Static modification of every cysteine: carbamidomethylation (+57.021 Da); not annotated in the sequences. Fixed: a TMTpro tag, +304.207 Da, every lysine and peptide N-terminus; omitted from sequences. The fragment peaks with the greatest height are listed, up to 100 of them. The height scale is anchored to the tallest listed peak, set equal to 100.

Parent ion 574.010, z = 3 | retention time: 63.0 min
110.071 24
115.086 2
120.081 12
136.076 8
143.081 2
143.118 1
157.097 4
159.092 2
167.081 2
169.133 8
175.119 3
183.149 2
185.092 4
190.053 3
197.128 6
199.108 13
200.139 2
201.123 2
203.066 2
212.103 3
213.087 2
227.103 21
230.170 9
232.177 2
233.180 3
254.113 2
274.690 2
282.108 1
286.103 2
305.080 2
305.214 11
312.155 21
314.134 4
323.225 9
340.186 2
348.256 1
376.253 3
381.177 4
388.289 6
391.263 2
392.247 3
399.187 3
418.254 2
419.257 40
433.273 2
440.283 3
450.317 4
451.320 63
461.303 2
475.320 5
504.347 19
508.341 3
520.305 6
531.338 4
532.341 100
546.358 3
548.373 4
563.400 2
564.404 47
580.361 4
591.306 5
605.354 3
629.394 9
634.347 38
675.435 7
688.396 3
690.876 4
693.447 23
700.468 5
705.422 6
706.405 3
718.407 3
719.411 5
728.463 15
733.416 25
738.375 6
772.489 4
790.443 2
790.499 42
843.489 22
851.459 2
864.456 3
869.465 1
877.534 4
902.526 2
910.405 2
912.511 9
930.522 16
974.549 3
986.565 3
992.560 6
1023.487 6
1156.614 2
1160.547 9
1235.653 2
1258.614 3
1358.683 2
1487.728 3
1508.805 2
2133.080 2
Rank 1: NIPVDSPELK [99%]
PTMs: only the fixed ones
Elemental formula: C65[13C]14H132N14[15N]4O23
Theoretical neutral mass: 1719.0064 Da
Intensity explained: 64%
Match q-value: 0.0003
Measured neutral mass: 1719.008 Da
Peak annotations: 532.341 (b2) | 451.320 (y1) | 564.404 (y2) | 790.499 (y4) | 419.257 (b1) | 693.447 (y3) | 843.489 (b5) | 227.103 (internal-PE) | 312.155 (internal-PVD) | 504.347 (a2) | 930.522 (b6) | 728.463 (b4) | 199.108 (internal-PE-CO) | 305.214 (tag ion) | 629.394 (b3) | 912.511 (b6-H2O) | 169.133 (internal-PV-CO) | 675.435 (y3-H2O) | 197.128 (internal-PV) | 992.560 (y6) | 700.468 (a4) | 877.534 (y5) | 772.489 (y4-H2O) | 185.092 (internal-SP) | 314.134 (internal-SPE) | 157.097 (internal-SP-CO) | 974.549 (y6-H2O) | 399.187 (internal-PVDS) | 340.186 (internal-PEL) | 167.081 (internal-SP-H2O) | 1156.614 (b8) | 902.526 (a6) | 391.263 (a1) | 203.066 (internal-DS)

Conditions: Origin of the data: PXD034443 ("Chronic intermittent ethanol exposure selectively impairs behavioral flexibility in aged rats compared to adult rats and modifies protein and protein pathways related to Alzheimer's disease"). The sample material stems from Rattus norvegicus. Recorded for this sample: material: hippocampus; time: young adult (8 weeks old at start); tmt mix: ethanol gavage and water gavage rats; fraction: 24. Proteins were cut into peptides with trypsin. The mass spectrometer used for acquisition was Q Exactive HF.